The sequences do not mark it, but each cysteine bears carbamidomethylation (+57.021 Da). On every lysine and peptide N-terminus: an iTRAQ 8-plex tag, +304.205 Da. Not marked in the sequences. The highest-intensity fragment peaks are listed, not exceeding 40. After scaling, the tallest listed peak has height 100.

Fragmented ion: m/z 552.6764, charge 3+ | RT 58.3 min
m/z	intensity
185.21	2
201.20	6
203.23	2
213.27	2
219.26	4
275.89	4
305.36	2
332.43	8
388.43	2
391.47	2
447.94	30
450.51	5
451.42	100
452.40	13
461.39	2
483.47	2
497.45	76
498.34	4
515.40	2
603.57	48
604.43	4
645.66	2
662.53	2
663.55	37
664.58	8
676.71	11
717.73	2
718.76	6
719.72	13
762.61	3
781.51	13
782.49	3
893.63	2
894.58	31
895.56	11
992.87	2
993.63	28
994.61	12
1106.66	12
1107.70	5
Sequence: DFVDLVLVK
Estimated probability: 0.99
Lower-ranked matches: n/a
Modified residues: only the fixed ones
Chemical formula: C64[13C]14H130N16[15N]2O20
Error: -2.7 ppm
Bonds covered: 5 of 8
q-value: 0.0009
Residues whose order the peaks leave open: D1-D4
Fragment annotation: y1 451.42; b6++ 497.45; b8++ 603.57; y3 663.55; b5 894.58; b5++ 447.94; b6 993.63; b4 781.51; y1 iso1 452.40; b6 iso1 994.61; b7 1106.66; b5 iso1 895.56; y3 iso1 664.58; y3++ 332.43; b7 iso1 1107.70; y2++ 275.89; b4 iso1 782.49; y4 762.61

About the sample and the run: Species of origin: Rattus rattus. Recorded for this sample: material: INS-1E insulinoma cells; strain: INS-1E. Proteins were digested with trypsin. Instrument = LTQ Orbitrap Velos; fragmentation = CID. Fragment m/z values are accurate only to about 0.5.